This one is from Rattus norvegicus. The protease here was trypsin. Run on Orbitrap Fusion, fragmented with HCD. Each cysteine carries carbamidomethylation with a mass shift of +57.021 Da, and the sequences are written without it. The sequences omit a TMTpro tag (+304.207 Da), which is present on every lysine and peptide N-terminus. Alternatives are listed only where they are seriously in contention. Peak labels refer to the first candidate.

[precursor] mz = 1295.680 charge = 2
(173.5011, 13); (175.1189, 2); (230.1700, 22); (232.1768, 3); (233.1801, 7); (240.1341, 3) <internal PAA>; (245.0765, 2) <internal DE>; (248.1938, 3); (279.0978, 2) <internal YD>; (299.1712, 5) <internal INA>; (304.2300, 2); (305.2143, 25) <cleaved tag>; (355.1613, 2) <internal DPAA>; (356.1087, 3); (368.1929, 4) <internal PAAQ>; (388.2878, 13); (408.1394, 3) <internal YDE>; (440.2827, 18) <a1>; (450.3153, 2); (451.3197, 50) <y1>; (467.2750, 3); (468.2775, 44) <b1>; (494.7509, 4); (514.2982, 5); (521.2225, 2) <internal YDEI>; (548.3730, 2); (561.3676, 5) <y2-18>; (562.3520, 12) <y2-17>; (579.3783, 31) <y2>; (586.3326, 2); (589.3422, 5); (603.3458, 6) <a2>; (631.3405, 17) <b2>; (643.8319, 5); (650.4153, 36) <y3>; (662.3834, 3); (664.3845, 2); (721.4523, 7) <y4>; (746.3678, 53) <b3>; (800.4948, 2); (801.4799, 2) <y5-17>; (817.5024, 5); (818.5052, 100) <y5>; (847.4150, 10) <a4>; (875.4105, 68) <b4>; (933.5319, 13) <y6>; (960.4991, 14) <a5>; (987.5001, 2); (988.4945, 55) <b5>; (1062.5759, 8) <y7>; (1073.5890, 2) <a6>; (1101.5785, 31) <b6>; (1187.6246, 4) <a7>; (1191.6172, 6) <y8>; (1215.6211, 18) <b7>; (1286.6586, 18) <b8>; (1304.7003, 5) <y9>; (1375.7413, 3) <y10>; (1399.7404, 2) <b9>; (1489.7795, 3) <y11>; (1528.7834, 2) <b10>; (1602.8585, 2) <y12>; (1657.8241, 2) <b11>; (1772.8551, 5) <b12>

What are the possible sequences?
YYDEIINALEEDPAAQK (very strong)